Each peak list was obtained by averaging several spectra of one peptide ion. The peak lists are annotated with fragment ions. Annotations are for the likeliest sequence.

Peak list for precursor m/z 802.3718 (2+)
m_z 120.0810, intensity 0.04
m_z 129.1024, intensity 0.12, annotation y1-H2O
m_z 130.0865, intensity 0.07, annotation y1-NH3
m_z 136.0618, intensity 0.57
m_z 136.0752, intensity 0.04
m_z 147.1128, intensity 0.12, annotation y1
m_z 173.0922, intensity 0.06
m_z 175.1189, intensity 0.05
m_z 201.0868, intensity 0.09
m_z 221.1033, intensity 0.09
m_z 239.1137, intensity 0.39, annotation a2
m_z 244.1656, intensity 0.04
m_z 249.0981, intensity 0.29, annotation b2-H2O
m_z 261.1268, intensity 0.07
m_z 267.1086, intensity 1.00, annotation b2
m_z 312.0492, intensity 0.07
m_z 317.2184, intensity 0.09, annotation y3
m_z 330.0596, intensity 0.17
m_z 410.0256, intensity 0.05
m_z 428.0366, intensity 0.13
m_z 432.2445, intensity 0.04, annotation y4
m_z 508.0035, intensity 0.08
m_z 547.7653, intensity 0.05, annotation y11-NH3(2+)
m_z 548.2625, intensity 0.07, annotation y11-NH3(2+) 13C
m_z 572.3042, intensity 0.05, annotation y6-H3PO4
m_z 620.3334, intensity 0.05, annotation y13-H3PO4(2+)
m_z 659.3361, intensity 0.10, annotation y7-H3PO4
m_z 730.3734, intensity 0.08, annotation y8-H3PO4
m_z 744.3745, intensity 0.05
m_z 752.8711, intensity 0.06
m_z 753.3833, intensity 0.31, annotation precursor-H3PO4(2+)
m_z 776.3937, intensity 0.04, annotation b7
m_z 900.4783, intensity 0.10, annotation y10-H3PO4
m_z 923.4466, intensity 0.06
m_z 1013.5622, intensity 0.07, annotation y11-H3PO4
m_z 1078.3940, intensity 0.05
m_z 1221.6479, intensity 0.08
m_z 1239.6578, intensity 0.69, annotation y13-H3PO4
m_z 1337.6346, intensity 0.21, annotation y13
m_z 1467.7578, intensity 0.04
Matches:
1) HEPELGLASGT(+79.97)DGLK, probability 55%
2) HEPELGLAS(+79.97)GTDGLK, probability 45%
The doubt is over which residue is modified.
Protein match: Ribosomal protein uL3 glutamine methyltransferase (prmB, P39199) | Residues: 225-239 | Organism: Escherichia coli

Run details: The sample is from Escherichia coli. For these spectra the fragmentation method was HCD.